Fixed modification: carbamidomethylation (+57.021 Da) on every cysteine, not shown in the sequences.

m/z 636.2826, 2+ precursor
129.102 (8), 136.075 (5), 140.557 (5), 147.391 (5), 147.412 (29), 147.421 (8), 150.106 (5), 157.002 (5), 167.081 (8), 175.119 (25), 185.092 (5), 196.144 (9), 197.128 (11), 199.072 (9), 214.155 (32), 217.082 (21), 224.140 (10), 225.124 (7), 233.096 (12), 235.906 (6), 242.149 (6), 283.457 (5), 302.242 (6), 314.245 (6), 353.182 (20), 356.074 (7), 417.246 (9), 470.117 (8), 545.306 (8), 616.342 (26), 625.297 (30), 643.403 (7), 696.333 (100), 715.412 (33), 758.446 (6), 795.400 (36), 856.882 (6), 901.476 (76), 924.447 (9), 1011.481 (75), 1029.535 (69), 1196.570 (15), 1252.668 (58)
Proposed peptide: EMSEVASSFER [99%]
Modified residues: none | Molecular formula: C52H82N14O21S | Calculated mass: 1270.5500 Da | Mass error: +0.5 ppm | Matched intensity: 34% | Cleavages seen: 6 of 10 | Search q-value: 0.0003 | Observed mass: 1270.551 Da | Order taken from the database: E1-M2, S7-E10
Peaks accounted for:
mz,ion
175.12,y1
233.10,a2
625.30,y5
696.33,y6
795.40,y7
924.45,y8
1011.48,y9

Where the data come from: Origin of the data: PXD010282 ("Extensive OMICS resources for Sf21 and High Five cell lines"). The study's record names Spodoptera frugiperda and Trichoplusia ni. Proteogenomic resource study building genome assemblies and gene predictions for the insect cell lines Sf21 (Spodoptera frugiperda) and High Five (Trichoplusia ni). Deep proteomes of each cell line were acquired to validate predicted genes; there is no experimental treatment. The sample was digested using trypsin. These are deconvoluted peaks, so an ion of higher charge, the precursor included, can appear at its 1+ m/z.